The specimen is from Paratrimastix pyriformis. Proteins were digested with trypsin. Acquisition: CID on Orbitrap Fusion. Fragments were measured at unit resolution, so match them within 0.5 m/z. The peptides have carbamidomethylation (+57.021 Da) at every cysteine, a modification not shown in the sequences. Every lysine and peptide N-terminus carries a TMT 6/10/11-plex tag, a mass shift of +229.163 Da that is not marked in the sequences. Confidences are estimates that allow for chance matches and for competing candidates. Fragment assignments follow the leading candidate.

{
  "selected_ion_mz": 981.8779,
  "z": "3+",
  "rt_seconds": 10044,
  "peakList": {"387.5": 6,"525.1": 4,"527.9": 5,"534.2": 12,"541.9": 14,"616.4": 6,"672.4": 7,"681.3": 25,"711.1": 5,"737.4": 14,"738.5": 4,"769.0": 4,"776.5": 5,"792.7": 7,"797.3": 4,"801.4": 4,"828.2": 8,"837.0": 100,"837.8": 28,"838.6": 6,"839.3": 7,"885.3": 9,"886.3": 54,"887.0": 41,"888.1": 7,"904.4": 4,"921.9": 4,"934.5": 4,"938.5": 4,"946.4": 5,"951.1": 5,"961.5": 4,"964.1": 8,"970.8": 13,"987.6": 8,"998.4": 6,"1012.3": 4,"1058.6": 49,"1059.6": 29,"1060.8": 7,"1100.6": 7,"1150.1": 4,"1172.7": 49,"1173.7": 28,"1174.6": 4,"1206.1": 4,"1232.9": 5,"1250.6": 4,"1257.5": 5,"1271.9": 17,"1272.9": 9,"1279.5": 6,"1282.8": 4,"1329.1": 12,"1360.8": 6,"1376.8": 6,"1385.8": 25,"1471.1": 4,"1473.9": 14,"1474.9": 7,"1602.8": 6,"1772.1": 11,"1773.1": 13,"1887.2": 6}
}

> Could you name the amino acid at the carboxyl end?
R, that is, arginine.

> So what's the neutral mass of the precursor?
Applying (m/z − 1.00728) × 3 yields 2942.612 Da.

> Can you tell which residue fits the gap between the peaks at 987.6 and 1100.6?
The two peaks differ by 113.0; this matches leucine or isoleucine (L/I), residue mass 113.1.

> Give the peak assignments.
534.2 (y4), 776.5 (y6 +EI), 904.4 (y7 +Q), 961.5 (y8 +G), 1058.6 (y9 +P), 1172.7 (y10 +N), 1271.9 (y11 +V), 987.6 (b8), 1100.6 (b9 +L), 1360.8 (b11 +ME), 1473.9 (b12 +I), 737.4 (b12^2), 801.4 (b13^2 +Q), 837.0 (b14^2 +A), 1772.1 (b15 +V), 1329.1 (b23^2), 828.2 (b14-H2O^2), 886.3 (b7 or b15^2), 1059.6 (y9 13C), 1173.7 (y10 13C), 1272.9 (y11 13C), 1474.9 (b12 13C), 1773.1 (b15 13C)

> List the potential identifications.
VVSNSVATLMEIQAVNPGQEIFVIR (confident)

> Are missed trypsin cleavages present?
No missed cleavages.

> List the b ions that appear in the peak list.
b8, b9, b11, b12, b13, b14, b15 and b23.

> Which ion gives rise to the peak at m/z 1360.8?
m/z 1360.8 is b11: the first 11 residues (VVSNSVATLME), charge 1+.